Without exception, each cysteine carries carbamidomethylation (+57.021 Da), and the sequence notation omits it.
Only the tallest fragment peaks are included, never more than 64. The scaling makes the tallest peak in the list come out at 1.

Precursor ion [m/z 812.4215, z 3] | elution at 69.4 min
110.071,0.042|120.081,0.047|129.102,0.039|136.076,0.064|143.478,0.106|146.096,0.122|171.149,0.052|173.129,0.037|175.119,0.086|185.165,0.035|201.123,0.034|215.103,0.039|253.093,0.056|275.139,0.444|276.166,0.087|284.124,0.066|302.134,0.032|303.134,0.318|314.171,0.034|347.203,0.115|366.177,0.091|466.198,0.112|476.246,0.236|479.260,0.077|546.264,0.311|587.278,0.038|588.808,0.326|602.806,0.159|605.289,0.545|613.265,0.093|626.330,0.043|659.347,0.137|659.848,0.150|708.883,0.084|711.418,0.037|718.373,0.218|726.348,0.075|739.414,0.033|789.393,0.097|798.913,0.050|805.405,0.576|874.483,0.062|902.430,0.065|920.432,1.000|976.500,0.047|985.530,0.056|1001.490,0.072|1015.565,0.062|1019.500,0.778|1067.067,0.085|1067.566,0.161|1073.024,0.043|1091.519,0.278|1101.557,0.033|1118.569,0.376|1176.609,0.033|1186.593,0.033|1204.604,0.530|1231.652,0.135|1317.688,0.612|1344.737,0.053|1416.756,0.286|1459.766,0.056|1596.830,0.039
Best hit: (+26)-EFYFLIHDILVVDSLEEATR, 0.85
PTMs: an acetaldehyde adduct on the N-terminus
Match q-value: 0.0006
Precursor neutral mass: 2434.243 Da
Peak identities:
ion	m/z
imm(H)	110.071
imm(F)	120.081
imm(Y)	136.076
int SL-CO	173.129
y1	175.119
int SL	201.123
int VD	215.103
int HD	253.093
a2	275.139
y2	276.166
int VDS-H2O	284.124
int VDS	302.134
b2	303.134
int VVD	314.171
y3	347.203
int IHD	366.177
b3	466.198
y4	476.246
int LIHD	479.260
b8²⁺	546.264
y5-H2O	587.278
b9²⁺	602.806
y5	605.289
b4	613.265
b10²⁺	659.347
b10²⁺ 13C	659.848
b11²⁺	708.883
y6	718.373
b5	726.348
y14²⁺	798.913
y7	805.405
y8	920.432
b7	976.500
y17²⁺	985.530
y9-H2O	1001.490
y9	1019.500
y18²⁺	1067.067
y18²⁺ 13C	1067.566
b8	1091.519
y10	1118.569
a9	1176.609
b9-H2O	1186.593
b9	1204.604
y11	1231.652
b10	1317.688
y12	1344.737
b11	1416.756
y13	1459.766
y14	1596.830

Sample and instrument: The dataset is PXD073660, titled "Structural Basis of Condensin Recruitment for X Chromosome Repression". The material is from Caenorhabditis elegans. Sample details: treatment: BS3 cross-linking; dose: 0.5 mM BS3; extract: in-gel trypsin digest of cross-linked bands. The protein sample was treated with trypsin for digestion. The measurements were made on Orbitrap Ascend.